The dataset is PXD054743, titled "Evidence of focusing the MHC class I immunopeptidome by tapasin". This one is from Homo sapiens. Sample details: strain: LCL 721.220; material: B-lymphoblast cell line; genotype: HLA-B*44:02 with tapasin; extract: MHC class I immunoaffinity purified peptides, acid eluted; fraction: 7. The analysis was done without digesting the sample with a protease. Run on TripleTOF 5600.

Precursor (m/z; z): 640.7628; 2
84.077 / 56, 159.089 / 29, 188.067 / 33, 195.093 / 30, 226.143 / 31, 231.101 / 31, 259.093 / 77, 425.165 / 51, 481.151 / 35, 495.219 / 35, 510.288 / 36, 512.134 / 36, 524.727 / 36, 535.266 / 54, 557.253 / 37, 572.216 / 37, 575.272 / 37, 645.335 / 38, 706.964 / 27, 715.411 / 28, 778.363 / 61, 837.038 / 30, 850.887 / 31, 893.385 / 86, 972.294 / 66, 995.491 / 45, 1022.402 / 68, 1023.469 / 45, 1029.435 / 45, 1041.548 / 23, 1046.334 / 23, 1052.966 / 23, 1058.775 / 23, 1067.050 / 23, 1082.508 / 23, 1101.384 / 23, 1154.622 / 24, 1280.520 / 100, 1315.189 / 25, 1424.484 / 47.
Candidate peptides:
1. EEEDNESRSW | 90%
Mods: none
Mass error: +12.3 ppm
Explained intensity: 31%
Bond coverage: 4 of 9
Source protein: RNA-binding protein 26 (RBM26, Q5T8P6)
Taxon: Homo sapiens
Measured neutral mass: 1279.511 Da
Stretches of unproven order: N5-E6, S7-W10
Ions assigned: W immonium (159.089) | a2 (231.101) | b2 (259.093) | y4 (535.266) | y6 (778.363) | y7 (893.385) | y8 (1022.402) | parent (1280.520)